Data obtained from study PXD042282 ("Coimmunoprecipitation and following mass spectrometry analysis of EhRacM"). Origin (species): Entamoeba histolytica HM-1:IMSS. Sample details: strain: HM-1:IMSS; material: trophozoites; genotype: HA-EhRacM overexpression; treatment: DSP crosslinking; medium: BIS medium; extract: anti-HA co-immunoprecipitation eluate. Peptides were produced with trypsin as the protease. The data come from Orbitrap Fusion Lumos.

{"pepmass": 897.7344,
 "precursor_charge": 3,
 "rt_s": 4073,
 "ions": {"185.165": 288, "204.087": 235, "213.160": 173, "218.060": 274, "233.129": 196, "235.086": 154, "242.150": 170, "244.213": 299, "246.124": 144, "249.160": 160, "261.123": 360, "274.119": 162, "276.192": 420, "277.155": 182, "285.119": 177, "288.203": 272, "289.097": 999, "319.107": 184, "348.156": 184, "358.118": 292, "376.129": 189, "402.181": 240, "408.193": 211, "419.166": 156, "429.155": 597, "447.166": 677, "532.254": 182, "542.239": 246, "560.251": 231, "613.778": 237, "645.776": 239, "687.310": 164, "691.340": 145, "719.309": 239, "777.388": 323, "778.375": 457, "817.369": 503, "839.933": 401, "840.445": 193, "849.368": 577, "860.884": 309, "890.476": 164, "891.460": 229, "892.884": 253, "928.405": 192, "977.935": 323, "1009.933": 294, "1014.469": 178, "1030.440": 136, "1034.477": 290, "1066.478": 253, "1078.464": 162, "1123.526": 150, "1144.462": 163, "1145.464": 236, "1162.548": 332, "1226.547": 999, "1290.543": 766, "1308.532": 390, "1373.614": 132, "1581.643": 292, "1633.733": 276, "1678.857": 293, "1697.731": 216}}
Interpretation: SAC[Carbamidomethyl]GAILYASPYFPDHTEM[Oxidation]M[Oxidation]ELR (confidence 99%)
Modifications: carbamidomethylation on C3, oxidation on M19 and oxidation on M20; Chemical formula: C117H175N29O38S3; Explained intensity: 61%; Bond coverage: 12 of 22; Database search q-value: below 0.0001; Protein: Actin, putative (EHI_008780, C4M0P2); Protein's organism: Entamoeba histolytica; Precursor neutral mass: 2690.181 Da; Order not fixed by the main ion series: S1-C3, P11-Y12, P14-D15, H16-E21, L22-R23
Ions assigned: 242.150 internal-GAI, 288.203 y2, 289.097 internal-AC[Carbamidomethyl]G, 319.107 b3, 348.156 internal-SPY, 358.118 b4-H2O, 376.129 b4, 402.181 internal-C[Carbamidomethyl]GAI, 408.193 internal-PYF, 429.155 b5-H2O, 447.166 b5, 532.254 a6, 542.239 b6-H2O, 560.251 b6, 613.778 y10-CH4SO^2, 645.776 y10^2, 687.310 y11-CH4SO^2, 719.309 y11^2, 817.369 y13-CH4SO^2, 849.368 y13^2, 860.884 y14-CH4SO^2, 892.884 y14^2, 928.405 y15^2, 977.935 y16-CH4SO^2, 1009.933 y16^2, 1014.469 y8-CH4SO, 1034.477 y17-CH4SO^2, 1066.478 y17^2, 1078.464 y8, 1226.547 y10-CH4SO, 1290.543 y10, 1373.614 y11-CH4SO, 1633.733 y13-CH4SO, 1697.731 y13